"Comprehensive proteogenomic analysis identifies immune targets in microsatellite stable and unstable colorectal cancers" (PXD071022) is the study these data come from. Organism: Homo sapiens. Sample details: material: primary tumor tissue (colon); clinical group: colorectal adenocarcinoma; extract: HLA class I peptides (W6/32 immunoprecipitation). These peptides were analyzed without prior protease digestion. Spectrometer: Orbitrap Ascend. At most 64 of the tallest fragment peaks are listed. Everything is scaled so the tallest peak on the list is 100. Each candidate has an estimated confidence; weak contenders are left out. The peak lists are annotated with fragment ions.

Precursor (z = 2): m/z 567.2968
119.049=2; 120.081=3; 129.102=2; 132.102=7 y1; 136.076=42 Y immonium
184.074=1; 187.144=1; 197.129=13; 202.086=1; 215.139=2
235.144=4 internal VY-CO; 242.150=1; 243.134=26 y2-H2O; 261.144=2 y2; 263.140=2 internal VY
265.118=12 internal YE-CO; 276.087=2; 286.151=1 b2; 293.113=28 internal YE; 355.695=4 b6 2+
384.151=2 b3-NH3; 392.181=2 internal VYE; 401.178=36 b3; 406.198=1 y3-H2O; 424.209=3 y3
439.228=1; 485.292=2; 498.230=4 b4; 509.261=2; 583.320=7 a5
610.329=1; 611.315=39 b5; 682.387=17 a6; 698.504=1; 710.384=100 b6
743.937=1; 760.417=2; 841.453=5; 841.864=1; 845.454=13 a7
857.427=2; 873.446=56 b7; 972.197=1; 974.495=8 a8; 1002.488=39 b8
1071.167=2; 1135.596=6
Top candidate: REDPIVYEI (very high)
Mods: none; Calculated mass: 1132.5764 Da; Share of listed intensity explained: 89%; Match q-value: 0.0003; Source protein: Hepatocyte growth factor receptor (MET, P08581); Organism: Homo sapiens